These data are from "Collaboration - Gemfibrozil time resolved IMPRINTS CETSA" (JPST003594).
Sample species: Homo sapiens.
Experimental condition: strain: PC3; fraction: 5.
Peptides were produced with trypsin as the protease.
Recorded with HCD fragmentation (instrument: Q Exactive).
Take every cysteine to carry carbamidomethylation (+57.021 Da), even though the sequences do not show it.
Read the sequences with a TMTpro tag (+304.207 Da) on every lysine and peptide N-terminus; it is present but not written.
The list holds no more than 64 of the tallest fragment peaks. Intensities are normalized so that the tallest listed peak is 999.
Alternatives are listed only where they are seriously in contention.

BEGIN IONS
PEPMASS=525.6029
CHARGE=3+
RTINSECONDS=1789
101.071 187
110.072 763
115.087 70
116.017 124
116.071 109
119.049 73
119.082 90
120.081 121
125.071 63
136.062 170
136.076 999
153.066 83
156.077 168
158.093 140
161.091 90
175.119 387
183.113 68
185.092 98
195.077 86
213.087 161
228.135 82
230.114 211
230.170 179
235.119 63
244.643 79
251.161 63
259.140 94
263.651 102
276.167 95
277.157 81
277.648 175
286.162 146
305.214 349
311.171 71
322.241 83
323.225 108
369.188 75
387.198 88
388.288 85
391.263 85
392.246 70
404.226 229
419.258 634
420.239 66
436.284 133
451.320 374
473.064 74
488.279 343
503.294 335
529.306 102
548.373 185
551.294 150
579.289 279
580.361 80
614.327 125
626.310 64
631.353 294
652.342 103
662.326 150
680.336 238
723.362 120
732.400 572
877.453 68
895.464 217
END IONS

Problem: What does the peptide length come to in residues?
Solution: Residue count: 10.

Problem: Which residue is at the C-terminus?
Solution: It is arginine (R).

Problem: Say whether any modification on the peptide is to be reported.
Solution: No, none.

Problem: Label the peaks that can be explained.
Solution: 175.119 y1, 276.167 y2, 404.226 y3, 503.294 y4, 631.353 y5, 732.400 y6, 895.464 y7, 419.258 b1, 579.289 b2, 680.336 b3, 158.093 y1-NH3, 259.140 y2-NH3, 387.198 y3-NH3, 614.327 y5-NH3, 877.453 y7-H2O, 662.326 b3-H2O, 391.263 a1, 551.294 a2, 652.342 a3, 228.135 internal QV, 230.114 internal TQ, 101.071 imm(Q), 136.076 imm(Y), 305.214 cleaved tag

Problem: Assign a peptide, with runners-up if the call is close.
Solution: NCTYTQVQTR
Certainty: firm